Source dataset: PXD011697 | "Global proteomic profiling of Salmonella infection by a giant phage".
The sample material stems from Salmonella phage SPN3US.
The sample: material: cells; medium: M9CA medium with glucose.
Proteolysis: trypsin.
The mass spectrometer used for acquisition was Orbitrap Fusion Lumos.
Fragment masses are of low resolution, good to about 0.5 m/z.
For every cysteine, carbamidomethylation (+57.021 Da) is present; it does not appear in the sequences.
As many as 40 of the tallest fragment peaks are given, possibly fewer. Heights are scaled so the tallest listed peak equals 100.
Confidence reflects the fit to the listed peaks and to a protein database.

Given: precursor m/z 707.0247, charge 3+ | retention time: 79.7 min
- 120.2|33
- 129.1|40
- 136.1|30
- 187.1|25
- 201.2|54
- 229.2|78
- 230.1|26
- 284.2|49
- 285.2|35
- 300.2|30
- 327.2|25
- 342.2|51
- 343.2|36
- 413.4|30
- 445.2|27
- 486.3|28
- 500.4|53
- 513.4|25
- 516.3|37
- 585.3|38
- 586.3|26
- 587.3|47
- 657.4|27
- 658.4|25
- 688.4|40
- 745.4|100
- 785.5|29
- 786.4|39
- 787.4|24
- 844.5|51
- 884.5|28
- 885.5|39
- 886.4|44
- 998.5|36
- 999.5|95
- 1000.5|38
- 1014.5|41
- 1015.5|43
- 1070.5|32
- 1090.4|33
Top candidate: SGETEDATIADLAVGTAAGQIK selected as M+1
Probability: 90%
Mods: none | Elemental formula: C88H148N24O36 | Bond coverage: 7 of 21 | Order not shown by the fragments: S1-D11, L12-A13, G19-K22
Fragment annotation: y1-H2O = 129.1, y4 = 445.2, b5-H2O = 486.3, y5 = 516.3, y6 = 587.3, y7 = 688.4, y8 = 745.4, y9 = 844.5, b9-H2O = 886.4, b11 = 1090.4